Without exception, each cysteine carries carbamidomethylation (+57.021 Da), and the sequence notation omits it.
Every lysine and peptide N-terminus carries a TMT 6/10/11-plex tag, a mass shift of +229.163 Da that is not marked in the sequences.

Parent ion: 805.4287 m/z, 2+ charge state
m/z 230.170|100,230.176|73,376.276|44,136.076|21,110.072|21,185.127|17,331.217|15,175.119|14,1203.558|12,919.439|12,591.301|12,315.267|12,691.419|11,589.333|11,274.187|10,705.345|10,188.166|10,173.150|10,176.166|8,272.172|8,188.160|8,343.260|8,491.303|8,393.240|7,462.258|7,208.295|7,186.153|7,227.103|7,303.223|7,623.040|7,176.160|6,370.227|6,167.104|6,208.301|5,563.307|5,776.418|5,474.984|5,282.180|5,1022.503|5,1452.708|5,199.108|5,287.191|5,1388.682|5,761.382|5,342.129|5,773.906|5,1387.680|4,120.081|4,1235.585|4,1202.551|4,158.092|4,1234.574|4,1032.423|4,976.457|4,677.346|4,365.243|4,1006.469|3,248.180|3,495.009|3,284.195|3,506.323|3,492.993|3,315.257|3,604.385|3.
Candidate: TMENVDSLDK, 99%
PTMs: only the fixed ones | Error: -0.4 ppm | Cleavages seen: 8 of 9 | Precursor neutral mass: 1608.843 Da
Identified fragments:
230.170: tag ion
303.223: a1
331.217: b1
376.276: y1
462.258: b2
491.303: y2
563.307: a3
591.301: b3
604.385: y3
677.346: a4
691.419: y4
705.345: b4
919.439: b6
1006.469: b7
1234.574: b9
1235.585: b9+i

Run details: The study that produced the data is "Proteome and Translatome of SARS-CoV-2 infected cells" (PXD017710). Organism of origin: Homo sapiens. Experimental condition: run type: fraction series; material: cells; fraction: 2. The protein sample was treated with trypsin for digestion. Instrument and fragmentation method: Q Exactive HF, HCD.